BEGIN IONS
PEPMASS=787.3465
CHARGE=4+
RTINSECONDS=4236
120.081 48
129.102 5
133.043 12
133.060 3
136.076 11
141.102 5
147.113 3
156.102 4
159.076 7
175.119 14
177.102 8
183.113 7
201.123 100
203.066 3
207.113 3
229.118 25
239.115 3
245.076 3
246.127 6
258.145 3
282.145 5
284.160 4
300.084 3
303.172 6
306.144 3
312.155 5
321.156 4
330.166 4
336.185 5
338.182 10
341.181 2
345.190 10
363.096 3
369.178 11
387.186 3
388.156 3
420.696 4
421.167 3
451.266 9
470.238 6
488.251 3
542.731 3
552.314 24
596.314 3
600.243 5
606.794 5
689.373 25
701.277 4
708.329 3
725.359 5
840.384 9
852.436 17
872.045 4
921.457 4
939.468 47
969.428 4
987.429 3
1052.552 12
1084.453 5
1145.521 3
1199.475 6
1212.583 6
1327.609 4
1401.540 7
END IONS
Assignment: DLTGFPDRLNEDEDDSDC[Carbamidomethyl]ISYHTIYR - very strong
Modifications: carbamidomethylation on C18 | Molecular formula: C133H196N36O51S | Monoisotopic mass: 3145.3571 Da | Error: -0.1 ppm | Share of listed intensity explained: 77% | Cleavages seen: 13 of 25 | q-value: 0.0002 | Order not shown by the fragments: D1-L2, F5-S16
Fragment ions:
120.081: immonium F
133.043: immonium C(cam)
136.076: immonium Y
159.076: int. TG
175.119: y1
201.123: a2
203.066: int. DS
229.118: b2
239.115: int. HT
245.076: int. ED
306.144: int. TGF
312.155: b3-H2O
321.156: y2-NH3
330.166: b3
336.185: y5-H2O(2+)
338.182: y2
345.190: y5(2+)
363.096: int. SDC[Carbamidomethyl]
369.178: b4-H2O
387.186: b4
451.266: y3
470.238: y7(2+)
552.314: y4
596.314: int. PDRLN
606.794: y9(2+)
689.373: y5
725.359: int. PDRLNE
852.436: y6
921.457: y7-H2O
939.468: y7
1052.552: y8
1212.583: y9
1327.609: y10

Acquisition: Cleavage enzyme: trypsin. Source instrument: Q Exactive.